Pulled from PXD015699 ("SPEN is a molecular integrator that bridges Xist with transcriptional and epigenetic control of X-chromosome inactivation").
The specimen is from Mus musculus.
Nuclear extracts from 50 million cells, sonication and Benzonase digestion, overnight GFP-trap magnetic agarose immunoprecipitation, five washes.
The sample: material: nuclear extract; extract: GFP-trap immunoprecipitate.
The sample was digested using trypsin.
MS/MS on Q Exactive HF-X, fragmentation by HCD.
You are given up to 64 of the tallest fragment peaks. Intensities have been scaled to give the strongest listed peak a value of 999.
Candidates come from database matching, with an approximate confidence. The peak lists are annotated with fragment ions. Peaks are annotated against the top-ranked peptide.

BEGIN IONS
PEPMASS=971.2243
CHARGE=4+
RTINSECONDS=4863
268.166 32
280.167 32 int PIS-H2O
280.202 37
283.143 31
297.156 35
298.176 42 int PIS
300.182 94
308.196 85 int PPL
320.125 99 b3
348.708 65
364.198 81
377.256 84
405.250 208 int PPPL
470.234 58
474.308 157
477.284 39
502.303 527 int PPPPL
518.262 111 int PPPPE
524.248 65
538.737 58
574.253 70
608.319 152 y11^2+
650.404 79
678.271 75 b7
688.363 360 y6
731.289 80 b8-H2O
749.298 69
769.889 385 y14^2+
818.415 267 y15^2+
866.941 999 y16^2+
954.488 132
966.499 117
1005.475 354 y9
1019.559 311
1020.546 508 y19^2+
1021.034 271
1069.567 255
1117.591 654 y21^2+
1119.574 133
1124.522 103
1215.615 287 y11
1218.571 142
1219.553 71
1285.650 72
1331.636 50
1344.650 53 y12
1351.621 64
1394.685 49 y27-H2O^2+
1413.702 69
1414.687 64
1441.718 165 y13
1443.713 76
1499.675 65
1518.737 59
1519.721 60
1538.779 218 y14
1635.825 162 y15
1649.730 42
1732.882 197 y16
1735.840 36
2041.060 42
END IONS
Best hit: SMTSEAAAANAAAAATEEPPPPLPPPPEPISTEPVETSR, good, 90%
Elemental formula: C167H265N43O61S; Calculated mass: 3880.8677 Da; Intensity explained: 65%; Cleavages seen: 12 of 38; Taxon: Mus musculus; Measured neutral mass: 3880.868 Da; Order not shown by the fragments: S1-T3, S4-A7, A8-E18, P21-L23, P29-I30, S31-E33, P34-R39